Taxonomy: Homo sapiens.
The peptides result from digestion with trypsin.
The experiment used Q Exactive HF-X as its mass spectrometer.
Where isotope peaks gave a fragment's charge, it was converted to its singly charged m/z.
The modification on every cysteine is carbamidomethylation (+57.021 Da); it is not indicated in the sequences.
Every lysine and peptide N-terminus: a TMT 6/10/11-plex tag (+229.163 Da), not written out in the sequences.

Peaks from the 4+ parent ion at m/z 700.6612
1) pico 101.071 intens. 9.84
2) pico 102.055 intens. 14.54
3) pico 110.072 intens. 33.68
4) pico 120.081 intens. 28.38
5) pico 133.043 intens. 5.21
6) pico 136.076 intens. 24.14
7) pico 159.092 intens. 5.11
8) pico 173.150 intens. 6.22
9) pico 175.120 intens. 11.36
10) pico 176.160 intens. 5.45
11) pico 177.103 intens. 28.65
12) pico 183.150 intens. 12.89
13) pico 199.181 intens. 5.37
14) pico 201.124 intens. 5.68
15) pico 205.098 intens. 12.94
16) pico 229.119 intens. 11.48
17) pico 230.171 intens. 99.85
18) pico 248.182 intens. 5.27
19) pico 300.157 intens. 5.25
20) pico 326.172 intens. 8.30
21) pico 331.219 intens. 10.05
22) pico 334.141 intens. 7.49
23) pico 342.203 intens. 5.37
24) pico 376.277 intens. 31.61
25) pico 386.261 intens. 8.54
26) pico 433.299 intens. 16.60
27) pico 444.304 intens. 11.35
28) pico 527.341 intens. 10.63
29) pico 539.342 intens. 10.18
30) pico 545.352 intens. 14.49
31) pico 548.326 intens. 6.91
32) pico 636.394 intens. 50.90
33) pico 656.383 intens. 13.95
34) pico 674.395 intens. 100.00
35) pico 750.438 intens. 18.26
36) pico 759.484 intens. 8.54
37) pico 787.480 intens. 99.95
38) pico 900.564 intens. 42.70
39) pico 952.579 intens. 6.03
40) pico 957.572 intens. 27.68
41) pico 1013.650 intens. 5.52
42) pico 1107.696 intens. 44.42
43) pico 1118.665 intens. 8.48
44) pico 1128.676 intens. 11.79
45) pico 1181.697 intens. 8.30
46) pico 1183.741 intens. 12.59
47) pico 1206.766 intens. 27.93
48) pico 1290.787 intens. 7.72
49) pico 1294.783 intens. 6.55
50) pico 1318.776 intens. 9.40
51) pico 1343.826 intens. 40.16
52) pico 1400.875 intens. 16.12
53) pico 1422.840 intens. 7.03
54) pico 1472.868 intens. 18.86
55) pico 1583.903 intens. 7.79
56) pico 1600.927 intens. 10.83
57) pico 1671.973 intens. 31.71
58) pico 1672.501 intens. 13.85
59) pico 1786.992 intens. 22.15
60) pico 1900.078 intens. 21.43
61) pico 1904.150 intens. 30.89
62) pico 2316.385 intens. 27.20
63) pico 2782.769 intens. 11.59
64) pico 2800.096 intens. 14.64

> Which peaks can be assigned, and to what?
101.071 → imm. Q
102.055 → imm. E
110.072 → imm. H
136.076 → imm. Y
201.124 → int(LD-CO)
229.119 → int(LD)
230.171 → whole tag
300.157 → int(LDA)
331.219 → b1
342.203 → int(ILD)
376.277 → y1
444.304 → b2
527.341 → b3-H2O
539.342 → y2
545.352 → b3
636.394 → y3
656.383 → b4-H2O
674.395 → b4
750.438 → y4
759.484 → a5
787.480 → b5
900.564 → b6
1013.650 → b7
1107.696 → y5
1128.676 → b8
1181.697 → b9-H2O
1206.766 → y6
1343.826 → y7
1472.868 → y8
1583.903 → y9-NH3
1600.927 → y9
1671.973 → y10
1786.992 → y11
1900.078 → y12

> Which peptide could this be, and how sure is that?
- TLTELILDAQEHVKNPYK - 99%